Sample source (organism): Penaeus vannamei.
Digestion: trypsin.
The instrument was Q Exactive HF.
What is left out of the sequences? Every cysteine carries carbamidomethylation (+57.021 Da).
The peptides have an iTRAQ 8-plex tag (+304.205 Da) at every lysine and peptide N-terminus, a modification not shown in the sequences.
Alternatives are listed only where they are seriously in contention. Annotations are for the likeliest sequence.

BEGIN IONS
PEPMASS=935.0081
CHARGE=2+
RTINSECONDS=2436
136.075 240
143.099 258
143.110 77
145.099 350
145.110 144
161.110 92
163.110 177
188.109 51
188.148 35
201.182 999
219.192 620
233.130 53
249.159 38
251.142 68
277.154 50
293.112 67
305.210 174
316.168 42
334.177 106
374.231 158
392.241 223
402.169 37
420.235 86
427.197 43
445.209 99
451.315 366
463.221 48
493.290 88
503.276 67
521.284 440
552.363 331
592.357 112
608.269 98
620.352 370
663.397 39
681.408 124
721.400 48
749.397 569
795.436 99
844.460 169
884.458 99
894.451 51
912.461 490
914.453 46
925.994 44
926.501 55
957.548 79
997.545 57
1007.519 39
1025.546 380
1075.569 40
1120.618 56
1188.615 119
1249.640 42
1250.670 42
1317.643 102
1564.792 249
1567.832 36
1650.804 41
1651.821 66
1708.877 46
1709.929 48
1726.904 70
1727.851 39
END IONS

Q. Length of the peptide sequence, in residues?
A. Number of residues: 10.

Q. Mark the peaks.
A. 451.32 y1, 552.36 y2, 681.41 y3, 844.46 y4, 957.55 y5, 1120.62 y6, 1249.64 y7, 392.24 b1, 521.28 b2, 620.35 b3, 749.40 b4, 912.46 b5, 1025.55 b6, 1188.62 b7, 1317.64 b8, 663.40 y3-H2O, 503.28 b2-H2O, 894.45 b5-H2O, 1007.52 b6-H2O, 493.29 a2, 592.36 a3, 721.40 a4, 884.46 a5, 997.55 a6, 925.99 prec-H2O 2+, 926.50 prec-NH3 2+, 249.16 int(YL-CO), 277.15 int(YL), 293.11 int(EY), 136.08 immonium Y, 305.21 intact tag

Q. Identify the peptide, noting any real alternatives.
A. SEVEYLYETK
ID confidence: high

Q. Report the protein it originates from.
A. Lamin Dm0 (C7M84_010973, A0A3R7Q7T6), residues 146 to 155.